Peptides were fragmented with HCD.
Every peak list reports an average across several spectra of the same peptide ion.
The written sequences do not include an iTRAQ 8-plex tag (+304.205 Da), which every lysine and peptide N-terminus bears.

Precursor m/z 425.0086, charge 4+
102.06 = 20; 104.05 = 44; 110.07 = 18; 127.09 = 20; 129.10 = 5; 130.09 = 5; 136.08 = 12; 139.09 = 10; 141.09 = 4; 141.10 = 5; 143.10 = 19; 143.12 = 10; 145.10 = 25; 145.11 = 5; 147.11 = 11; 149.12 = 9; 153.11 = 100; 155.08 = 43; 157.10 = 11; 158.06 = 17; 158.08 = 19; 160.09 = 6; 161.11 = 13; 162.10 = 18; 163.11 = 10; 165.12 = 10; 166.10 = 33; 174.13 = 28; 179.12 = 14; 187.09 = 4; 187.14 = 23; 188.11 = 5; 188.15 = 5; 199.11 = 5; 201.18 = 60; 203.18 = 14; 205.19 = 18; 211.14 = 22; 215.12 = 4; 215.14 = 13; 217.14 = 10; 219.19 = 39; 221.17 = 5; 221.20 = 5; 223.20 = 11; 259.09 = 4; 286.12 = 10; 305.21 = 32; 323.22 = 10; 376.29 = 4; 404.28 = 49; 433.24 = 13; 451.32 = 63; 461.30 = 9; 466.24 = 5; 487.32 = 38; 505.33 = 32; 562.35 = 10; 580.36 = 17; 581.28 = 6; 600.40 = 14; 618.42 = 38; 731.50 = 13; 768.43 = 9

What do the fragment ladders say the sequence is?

For precursor m/z 425.0086 and charge 4+: neutral mass 1696.005 Da.

With water plus a proton (19.018) as the starting point, the y ladder from the C-terminus reads:
y1 451.32: +432.30 = K(+304.21)
y2 580.36: +129.04 = E
y4 768.43: +188.07 = tentatively G + M, or S + T, order unknown
Step from the last y ion to MH+: 928.58 = a gap (residues unknown)

Starting from a proton (1.007), the b series reads from the N-terminus:
b1 404.28: +403.27 = V with the terminal +304.21
b2 505.33: +101.05 = T
b3 618.42: +113.09 = L/I
b4 731.50: +113.08 = L/I

From b 731.50, y 768.43 and the neutral mass: 198.09 = tentatively P + T, order unknown

So far the sequence reads VTLL<gap 198.09><gap 188.07>EK, with masses in place of the unread parts. L stands for leucine or isoleucine, which have the same mass.

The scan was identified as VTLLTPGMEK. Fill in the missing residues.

198.09 = TP (calculated 198.100)
188.07 = GM (calculated 188.062)
The whole peptide comes to 1696.005 Da, against 1696.005 measured.

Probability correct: 99%
Fragment assignments: 102.06 imm. E | 104.05 imm. M | 286.12 PGM internal | 305.21 tag ion | 376.29 a1 | 404.28 b1 | 433.24 y5++ | 451.32 y1 | 487.32 b2-H2O | 505.33 b2 | 562.35 y2-H2O | 580.36 y2 | 600.40 b3-H2O | 618.42 b3 | 731.50 b4 | 768.43 y4